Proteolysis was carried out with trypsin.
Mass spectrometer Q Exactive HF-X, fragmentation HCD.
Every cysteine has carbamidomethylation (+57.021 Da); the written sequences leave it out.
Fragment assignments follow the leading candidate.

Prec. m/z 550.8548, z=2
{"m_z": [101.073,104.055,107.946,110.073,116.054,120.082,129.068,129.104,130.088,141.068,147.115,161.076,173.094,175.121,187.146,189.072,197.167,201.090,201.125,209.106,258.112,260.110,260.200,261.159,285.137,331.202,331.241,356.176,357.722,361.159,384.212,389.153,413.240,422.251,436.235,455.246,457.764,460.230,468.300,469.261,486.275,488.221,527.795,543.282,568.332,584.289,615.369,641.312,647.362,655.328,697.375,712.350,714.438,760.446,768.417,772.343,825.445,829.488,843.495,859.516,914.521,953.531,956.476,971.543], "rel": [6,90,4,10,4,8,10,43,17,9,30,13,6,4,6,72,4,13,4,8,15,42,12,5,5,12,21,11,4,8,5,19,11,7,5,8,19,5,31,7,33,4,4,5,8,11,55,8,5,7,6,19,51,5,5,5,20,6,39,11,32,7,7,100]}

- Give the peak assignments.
  y1 +K 147.115
y2 +N 261.159
y6 647.362
y7 +I 760.446
y8 +V 859.516
y1-H2O 129.104
y1-NH3 130.088
M immonium 104.055

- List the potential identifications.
  KIVIMGVVNK, 99%
Another precursor seems to contribute: MGAEVFHALK (2+, m/z 551.80): b2 189.072, b3 260.110, y2 260.200, b4 389.153, y4 468.300, b5 488.221, y5 615.369, y6 714.438, y8 914.521, b9 956.476, y9 971.543